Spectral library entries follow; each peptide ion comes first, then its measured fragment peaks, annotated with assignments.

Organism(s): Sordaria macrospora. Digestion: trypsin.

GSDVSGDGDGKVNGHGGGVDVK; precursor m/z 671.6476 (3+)
145.061; 5 (b2)
147.112; 30 (y1)
187.107; 39 (internal-VS)
196.882; 11
201.124; 4
215.101; 4 (internal-DV)
228.171; 6 (y2-18)
242.077; 74 (b3-18)
246.181; 100 (y2)
260.087; 86 (b3)
284.160; 6
313.150; 15
329.108; 5
331.161; 38 (a4)
347.120; 9
359.154; 18 (b4)
361.209; 5 (y3)
389.246; 3
406.673; 4
428.176; 3 (b5-18)
432.133; 4
446.189; 4 (b5)
521.258; 4
552.594; 6
574.312; 5 (y6)
577.804; 5
580.247; 4
612.326; 10 (y13(2+))
612.827; 19
617.829; 4
631.339; 39 (y7)
639.849; 8
694.290; 6
698.341; 8 (y15(2+))
698.846; 24
705.288; 5
705.809; 26
756.367; 6
775.868; 4 (y17-17(2+))
784.369; 6 (y17(2+))
784.873; 31
793.361; 9
818.866; 5
825.411; 7 (y9)
828.231; 2
828.392; 54
884.871; 14
894.473; 6
939.454; 25 (y10)
978.472; 6
1025.441; 6
1038.529; 12 (y11)
1041.514; 4
1150.519; 5
1151.507; 7
1154.573; 4
1278.517; 5
1323.554; 14
1410.581; 25
1508.677; 11
1614.135; 4
1614.757; 4
1637.748; 17 (y18-17)
1654.773; 93 (y18)
Confidence: 0.99

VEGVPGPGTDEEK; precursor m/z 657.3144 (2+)
129.102; 7 (y1-18)
155.081; 1 (internal-PG)
187.071; 2 (internal-EG)
198.689; 1
201.123; 10 (a2)
229.118; 27 (b2)
240.135; 2
258.144; 3 (a3)
268.130; 2 (b3-18)
283.165; 1
286.139; 47 (b3)
339.203; 2
341.217; 3
357.213; 26 (a4)
385.207; 6 (b4)
388.177; 2 (y7(2+))
465.214; 12 (y9(2+))
520.224; 2 (y4)
525.229; 5 (internal-PGPGTD)
593.328; 2
636.266; 1
654.272; 2
678.297; 2 (y6)
775.346; 12 (y7)
783.312; 4
801.324; 5
832.365; 8 (y8)
911.420; 9
929.418; 100 (y9)
1085.509; 3 (y11)
Confidence: 0.99

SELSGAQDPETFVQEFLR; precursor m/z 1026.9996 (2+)
175.119; 8 (y1)
189.087; 4 (a2)
196.538; 2
196.560; 2
200.103; 2 (internal-AQ)
201.123; 4 (internal-LS)
216.098; 5 (internal-SGA)
217.082; 16 (b2)
240.134; 3
243.097; 1
288.202; 2 (y2)
312.153; 2 (b3-18)
315.128; 2 (internal-AQD)
330.164; 7 (b3)
343.124; 4
344.155; 4 (internal-SGAQ)
372.150; 2 (internal-GAQD)
396.152; 1
399.186; 2 (b4-18)
403.202; 2
414.164; 3
417.197; 5 (b4)
432.173; 1
435.270; 6 (y3)
456.207; 2 (b5-18)
459.181; 6
487.177; 5
500.240; 1
527.245; 10 (b6-18)
545.254; 7 (b6)
550.271; 3
564.311; 6 (y4)
572.263; 5
573.282; 2
651.319; 5
692.377; 15 (y5)
734.315; 2
746.373; 2
764.395; 5
788.336; 6 (b8)
791.436; 13 (y6)
879.422; 4
884.325; 1
938.512; 10 (y7)
966.465; 9
1039.559; 15 (y8)
1097.491; 6
1168.567; 2
1169.594; 3
1244.552; 2 (b12-18)
1248.619; 6 (y10-17)
1265.650; 100 (y10)
1358.615; 3
1380.675; 38 (y11)
1491.705; 6 (y12-17)
1492.698; 9 (y12-17 isotope)
1508.712; 6
1509.736; 20
1579.770; 3 (y13)
1580.773; 8
1617.688; 2
1636.760; 2
1637.782; 13
1724.817; 10
Confidence: 0.99

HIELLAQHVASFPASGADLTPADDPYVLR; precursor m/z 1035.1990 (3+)
223.156; 12 (a2)
251.150; 11 (b2)
256.129; 2 (internal-PAS)
301.804; 8
362.183; 3 (b3-18)
380.194; 3 (b3)
399.150; 2 (internal-PADD)
493.276; 4 (b4)
499.214; 10 (internal-PASGAD)
600.330; 3 (b11(2+))
606.369; 5 (b5)
612.295; 3
647.387; 68 (y5)
665.357; 1 (b12-17(2+))
677.408; 4 (b6)
692.369; 1
695.333; 3
713.349; 4
722.377; 1 (b13(2+))
762.415; 13 (y6)
805.454; 11 (b7)
865.957; 3
877.440; 4 (y7)
879.433; 2 (y17(2+))
923.961; 1
942.515; 16 (b8)
948.488; 4 (y8)
949.476; 2
980.011; 2
1021.534; 2 (b20-17(2+))
1027.506; 2 (y9-18)
1030.527; 3
1041.587; 15 (b9)
1045.527; 100 (y9)
1078.568; 1 (b21(2+))
1096.579; 1
1102.540; 2
1112.621; 19 (b10)
1126.555; 1
1146.580; 25 (y10)
1181.631; 20 (b11-18)
1199.642; 8 (b11)
1209.580; 1
1259.662; 7 (y11)
1318.702; 5
1328.713; 28 (b12-18)
1346.722; 19 (b12)
1374.691; 12 (y12)
1405.665; 6
1427.712; 1 (y13-18)
1445.715; 3 (y13)
1502.729; 3 (y14)
1503.759; 5
1514.807; 2 (b14)
1589.769; 9 (y15)
1660.754; 1
1661.815; 2
1757.857; 17 (y17)
1759.847; 3
1844.912; 2
1844.936; 16 (b18)
1991.963; 1 (y19)
2061.971; 1
2062.939; 1
Confidence: 0.99

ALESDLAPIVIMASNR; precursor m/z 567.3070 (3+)
120.078; 13
129.102; 14
130.085; 3
143.080; 3
147.113; 6
157.133; 37 (a2)
159.090; 3
161.093; 3
169.133; 4
175.119; 11 (y1)
183.113; 3
183.149; 17 (internal-PI-28)
185.128; 22 (b2)
185.165; 7
189.086; 4
204.134; 4
211.144; 17 (internal-PI)
217.136; 8
240.134; 24
256.166; 3
284.161; 34
301.780; 3
310.211; 10 (internal-PIV)
314.170; 3 (b3)
316.151; 5 (internal-SDL)
323.209; 3
351.199; 3
376.193; 24 (y3)
387.188; 3 (internal-SDLA)
420.222; 5
423.271; 23
427.181; 3
445.185; 3
447.230; 68 (y4)
458.224; 3
466.194; 5
498.215; 4 (b5-18)
516.226; 5 (b5)
533.305; 10
561.246; 4 (y5-17)
569.261; 4
578.271; 100 (y5)
580.265; 4
587.261; 10
612.306; 3
629.314; 11 (b6)
647.345; 4
650.347; 3 (y12(2+))
673.351; 3 (y6-18)
683.335; 4
686.352; 5
687.344; 5
691.356; 84 (y6)
700.353; 33 (b7)
704.373; 39
710.357; 3
790.425; 46 (y7)
797.400; 5 (b8)
833.425; 13
851.439; 60
904.507; 4
910.479; 8 (b9)
1000.555; 35 (y9)
1010.539; 5
Confidence: 0.99

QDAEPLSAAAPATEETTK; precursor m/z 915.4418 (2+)
183.149; 9 (internal-PL-28)
201.087; 10 (internal-AE)
211.143; 4 (internal-PL)
216.098; 2 (a2)
226.082; 4 (b2-18)
227.066; 3 (b2-17)
227.101; 2 (internal-EP)
244.092; 11 (b2)
248.159; 2 (y2)
270.108; 2
280.165; 4 (internal-PLS-18)
297.118; 5 (b3-18)
298.104; 8 (b3-17)
298.138; 3 (internal-AEP)
298.173; 5 (internal-PLS)
301.826; 4
315.129; 16 (b3)
316.114; 2 (internal-DAE)
349.207; 2 (y3)
351.202; 2
369.215; 3 (internal-PLSA)
398.165; 3
416.177; 4 (a4)
426.161; 21 (b4-18)
427.144; 5 (b4-17)
440.250; 5 (internal-PLSAA)
444.171; 17 (b4)
478.253; 5 (y4)
493.278; 1
511.288; 6 (internal-PLSAAA)
524.199; 3 (b5-17)
528.227; 2 (internal-PATEE)
607.293; 3 (y5)
611.264; 1
629.270; 1
637.281; 3 (b6-17)
654.306; 3 (b6)
684.850; 1 (y14-18(2+))
693.855; 1 (y14(2+))
708.342; 5 (y6)
779.374; 1 (y7)
794.359; 2 (b8-18)
812.375; 2 (b8)
858.414; 3 (y8-18)
865.402; 1 (b9-18)
876.430; 67 (y8)
883.409; 1 (b9)
906.434; 4 (precursor-18(2+))
929.445; 1 (y9-18)
936.437; 2 (b10-18)
947.469; 28 (y9)
954.439; 1 (b10)
1018.508; 31 (y10)
1038.500; 1
1089.542; 20 (y11)
1090.530; 2
1158.555; 2 (y12-18)
1176.576; 36 (y12)
1177.565; 3
1289.668; 7 (y13)
1368.701; 5 (y14-18)
1386.708; 100 (y14)
1515.735; 4 (y15)
1586.766; 3 (y16)
Confidence: 0.99